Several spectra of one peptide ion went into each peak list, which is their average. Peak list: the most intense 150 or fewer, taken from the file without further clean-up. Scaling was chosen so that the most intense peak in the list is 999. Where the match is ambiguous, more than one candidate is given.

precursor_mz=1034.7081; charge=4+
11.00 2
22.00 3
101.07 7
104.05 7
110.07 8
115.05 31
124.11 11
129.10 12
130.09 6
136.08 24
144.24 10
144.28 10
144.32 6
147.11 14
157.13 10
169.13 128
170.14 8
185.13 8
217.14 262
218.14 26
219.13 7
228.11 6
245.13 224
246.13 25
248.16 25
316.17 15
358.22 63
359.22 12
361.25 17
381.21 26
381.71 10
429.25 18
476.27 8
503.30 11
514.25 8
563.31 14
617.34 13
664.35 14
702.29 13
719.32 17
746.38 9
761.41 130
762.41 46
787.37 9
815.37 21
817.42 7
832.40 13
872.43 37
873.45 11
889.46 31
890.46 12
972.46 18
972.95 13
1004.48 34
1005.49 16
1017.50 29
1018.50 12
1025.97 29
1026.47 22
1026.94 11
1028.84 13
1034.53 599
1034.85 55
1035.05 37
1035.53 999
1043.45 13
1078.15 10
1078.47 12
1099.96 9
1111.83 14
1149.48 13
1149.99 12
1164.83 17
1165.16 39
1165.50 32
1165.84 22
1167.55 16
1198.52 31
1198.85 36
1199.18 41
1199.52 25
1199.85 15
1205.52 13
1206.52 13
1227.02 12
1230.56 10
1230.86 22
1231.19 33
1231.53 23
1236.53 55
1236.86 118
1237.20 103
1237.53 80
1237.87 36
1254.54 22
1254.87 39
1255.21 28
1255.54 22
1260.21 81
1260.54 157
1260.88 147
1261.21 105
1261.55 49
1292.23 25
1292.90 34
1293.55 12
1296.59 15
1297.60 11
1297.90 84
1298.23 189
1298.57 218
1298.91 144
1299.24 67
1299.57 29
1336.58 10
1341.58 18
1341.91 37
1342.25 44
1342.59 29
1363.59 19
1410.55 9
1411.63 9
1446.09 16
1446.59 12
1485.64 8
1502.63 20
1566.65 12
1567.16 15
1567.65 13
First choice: IMLANTC(+57.02)TWTYRGDEC(+57.02)GYHGPAVADEYDQPTSDITK
Conf.: 99%
Other candidates: nothing close
Calculated monoisotopic mass: 4134.8034 Da
Matched intensity: 53%
Bond coverage: 20 of 35
Order not shown by the fragments: C7-D14, E15-Y18, H19-A24
Ion assignments:
147.11: y1 +K
248.16: y2 +T
361.25: y3 +I
476.27: y4 +D
563.31: y5 +S
664.35: y6 +T
761.41: y7 +P
381.21: y7(2+)
889.46: y8 +Q
1004.48: y9 +D
1167.55: y10 +Y
1296.59: y11 +E
1411.63: y12 +D
972.46: y18(2+)
1227.02: y22(2+)
1164.83: y30(3+)
1198.52: y31(3+) +T
1236.53: y32(3+) +N
1260.21: y33(3+) +A
1297.90: y34(3+) +L
1341.58: y35(3+) +M
245.13: b2 +IM
358.22: b3 +L
429.25: b4 +A
1566.65: b27(2+)
129.10: y1-H2O
130.09: y1-NH3
872.43: y8-NH3
217.14: a2
157.13: LA-CO internal
185.13: LA internal
316.17: MLA internal
514.25: PTSDI internal
101.07: immonium Q
104.05: immonium M
110.07: immonium H
136.08: immonium Y
218.14: a2 isotope
246.13: b2 isotope
359.22: b3 isotope
381.71: y7(2+) isotope
762.41: y7 isotope
873.45: y8-NH3 isotope
890.46: y8 isotope
972.95: y18(2+) isotope
1005.49: y9 isotope
1165.16: y30(3+) isotope
1165.50: y30(3+) 2nd isotope
1165.84: y30(3+) 3rd isotope
1198.85: y31(3+) isotope
1199.18: y31(3+) 2nd isotope
1199.52: y31(3+) 3rd isotope
1236.86: y32(3+) isotope
1237.20: y32(3+) 2nd isotope
1237.53: y32(3+) 3rd isotope
1260.54: y33(3+) isotope
1260.88: y33(3+) 2nd isotope
1261.21: y33(3+) 3rd isotope
1297.60: y11 isotope
1298.23: y34(3+) isotope
1298.57: y34(3+) 2nd isotope
1298.91: y34(3+) 3rd isotope
1341.91: y35(3+) isotope
1342.25: y35(3+) 2nd isotope
1342.59: y35(3+) 3rd isotope
1567.16: b27(2+) isotope
1567.65: b27(2+) 2nd isotope

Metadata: Material from Escherichia coli was analysed. Fragmentation used: HCD.